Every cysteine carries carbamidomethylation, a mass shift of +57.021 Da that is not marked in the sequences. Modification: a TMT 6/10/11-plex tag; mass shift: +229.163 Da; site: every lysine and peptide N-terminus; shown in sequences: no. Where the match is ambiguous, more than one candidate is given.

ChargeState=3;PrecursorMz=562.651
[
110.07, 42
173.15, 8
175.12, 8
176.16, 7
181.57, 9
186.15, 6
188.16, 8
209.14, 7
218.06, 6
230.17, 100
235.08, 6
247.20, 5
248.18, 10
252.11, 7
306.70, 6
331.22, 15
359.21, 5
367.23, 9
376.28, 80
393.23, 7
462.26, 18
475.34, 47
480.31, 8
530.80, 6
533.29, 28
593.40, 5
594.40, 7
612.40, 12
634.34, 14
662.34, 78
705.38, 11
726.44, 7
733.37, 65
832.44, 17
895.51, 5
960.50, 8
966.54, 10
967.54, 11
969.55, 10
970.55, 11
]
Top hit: TMAEAVQNHVK
Posterior probability: 99%
Explained intensity: 76%
Bond coverage: 10 of 10
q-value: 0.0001
Protein: Thioredoxin reductase 2, mitochondrial (Txnrd2, Q9JLT4)
Residues: 127-137
Assigned peaks: 110.07 H immonium, 230.17 cleaved tag, 252.11 int. NH, 306.70 y3(2+), 331.22 b1, 376.28 y1, 462.26 b2, 475.34 y2, 533.29 b3, 612.40 y3, 634.34 a4, 662.34 b4, 705.38 a5, 726.44 y4, 733.37 b5, 832.44 b6, 960.50 b7

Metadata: Organism(s): Mus musculus. Experimental condition: strain: C57BL/6J background; material: hippocampus; time: postnatal day 20; extract: total proteome (phospho-enrichment flow-through), high-pH reversed-phase fraction; tmt mix: 5 control and 5 Ndr1/2 double knockout hippocampi; fraction: high-pH fraction 4. Peptides were generated by digestion with trypsin. Acquisition details: instrument Orbitrap Eclipse, fragmentation HCD.